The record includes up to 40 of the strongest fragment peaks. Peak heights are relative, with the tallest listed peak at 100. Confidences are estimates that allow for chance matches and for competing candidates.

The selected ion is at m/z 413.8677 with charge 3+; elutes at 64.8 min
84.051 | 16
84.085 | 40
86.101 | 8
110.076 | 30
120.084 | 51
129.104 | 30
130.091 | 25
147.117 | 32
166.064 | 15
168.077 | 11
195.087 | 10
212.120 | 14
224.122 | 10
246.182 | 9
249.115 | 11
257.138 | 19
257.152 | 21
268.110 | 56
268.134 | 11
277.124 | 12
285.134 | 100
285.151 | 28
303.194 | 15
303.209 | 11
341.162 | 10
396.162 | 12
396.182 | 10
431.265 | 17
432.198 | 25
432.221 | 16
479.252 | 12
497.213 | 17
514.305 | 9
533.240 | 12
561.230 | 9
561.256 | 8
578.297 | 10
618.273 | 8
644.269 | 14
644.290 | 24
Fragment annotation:
y2: 246.182
y4: 431.265
y5: 578.297
b2: 285.134
b3: 432.198
b4: 561.256
y1-H2O: 129.104
y7-NH3^2: 396.182
b5-H2O: 644.290
b6-H2O^2: 396.162
a2: 257.138
Sequence: FHFETM(ox)QGVK, 99%
Explained intensity: 33%; Bonds covered: 6 of 9; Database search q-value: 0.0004; Source protein: Catalase (katA, Q9ZKX5); Species: Helicobacter pylori; Order not fixed by the main ion series: F1-H2, Q7-G8, V9-K10

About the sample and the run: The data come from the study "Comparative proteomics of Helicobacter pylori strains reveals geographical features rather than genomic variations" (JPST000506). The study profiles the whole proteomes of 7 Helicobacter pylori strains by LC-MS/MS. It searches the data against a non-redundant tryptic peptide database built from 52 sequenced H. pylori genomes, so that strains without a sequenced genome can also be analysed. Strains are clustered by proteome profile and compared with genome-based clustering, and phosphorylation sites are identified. Sample conditions: organism: Helicobacter pylori. The peptides result from digestion with trypsin.